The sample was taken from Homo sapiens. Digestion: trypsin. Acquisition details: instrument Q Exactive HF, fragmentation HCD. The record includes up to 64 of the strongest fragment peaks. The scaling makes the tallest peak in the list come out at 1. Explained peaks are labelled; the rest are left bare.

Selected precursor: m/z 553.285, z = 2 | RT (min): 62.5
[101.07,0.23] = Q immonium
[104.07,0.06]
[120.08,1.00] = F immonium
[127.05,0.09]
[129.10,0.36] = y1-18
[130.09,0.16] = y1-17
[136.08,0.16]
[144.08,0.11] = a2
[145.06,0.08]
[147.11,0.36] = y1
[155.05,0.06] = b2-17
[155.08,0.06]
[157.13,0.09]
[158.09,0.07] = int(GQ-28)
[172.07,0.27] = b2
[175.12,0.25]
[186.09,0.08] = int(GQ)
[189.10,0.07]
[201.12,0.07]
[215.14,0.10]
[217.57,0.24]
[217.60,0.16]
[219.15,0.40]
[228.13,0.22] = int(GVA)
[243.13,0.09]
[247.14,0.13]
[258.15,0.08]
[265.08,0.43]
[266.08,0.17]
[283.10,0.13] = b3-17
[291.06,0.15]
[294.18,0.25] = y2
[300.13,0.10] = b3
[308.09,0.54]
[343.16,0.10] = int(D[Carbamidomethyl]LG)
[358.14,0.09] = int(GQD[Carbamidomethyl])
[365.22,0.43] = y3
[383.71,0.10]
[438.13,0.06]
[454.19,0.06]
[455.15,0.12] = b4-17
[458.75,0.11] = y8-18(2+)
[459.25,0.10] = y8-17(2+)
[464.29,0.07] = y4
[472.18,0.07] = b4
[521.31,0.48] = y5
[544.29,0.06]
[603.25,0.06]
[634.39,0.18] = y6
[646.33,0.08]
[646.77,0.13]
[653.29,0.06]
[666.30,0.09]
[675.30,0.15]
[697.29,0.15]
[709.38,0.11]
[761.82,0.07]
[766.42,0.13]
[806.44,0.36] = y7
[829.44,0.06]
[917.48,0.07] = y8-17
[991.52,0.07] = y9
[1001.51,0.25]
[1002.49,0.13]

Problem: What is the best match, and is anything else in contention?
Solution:
1. NGQD[Carbamidomethyl]LGVAFK (prob. 0.90)

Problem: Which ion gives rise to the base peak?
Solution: m/z 120.08 is assigned as F immonium, that is, the immonium ion of phenylalanine.